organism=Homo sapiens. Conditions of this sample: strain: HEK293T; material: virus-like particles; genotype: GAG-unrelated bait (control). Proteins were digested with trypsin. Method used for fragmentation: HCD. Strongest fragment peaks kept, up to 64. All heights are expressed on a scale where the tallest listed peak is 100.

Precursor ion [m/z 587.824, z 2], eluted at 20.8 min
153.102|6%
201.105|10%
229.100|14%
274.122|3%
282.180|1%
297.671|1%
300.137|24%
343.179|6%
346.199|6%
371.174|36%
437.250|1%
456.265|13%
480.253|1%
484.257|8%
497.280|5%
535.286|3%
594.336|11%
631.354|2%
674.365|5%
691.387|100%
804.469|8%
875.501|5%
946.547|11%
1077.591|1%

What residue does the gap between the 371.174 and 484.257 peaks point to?
The gap is 113.083, which matches leucine or isoleucine (L/I), residue mass 113.084.

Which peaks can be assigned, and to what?
201.105 a2, 229.100 b2, 274.122 internal-MAA, 282.180 internal-ALP, 297.671 y6^2+, 300.137 b3, 343.179 a4, 346.199 y7^2+, 371.174 b4, 456.265 a5, 480.253 y5-NH3, 484.257 b5, 497.280 y5, 594.336 y6, 674.365 y7-NH3, 691.387 y7, 804.469 y8, 875.501 y9, 946.547 y10, 1077.591 y11

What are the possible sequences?
PMAALPPPPAGR
P(correct): 0.99
Alternatives: none found

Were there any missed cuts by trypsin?
Missed cleavages: none.

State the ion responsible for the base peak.
The ion y7 gives the peak at m/z 691.387; it corresponds to the last 7 residues (PPPPAGR), charge 1+.

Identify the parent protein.
Lymphocyte cytosolic protein 2 (LCP2, Q13094), residues 193 to 204.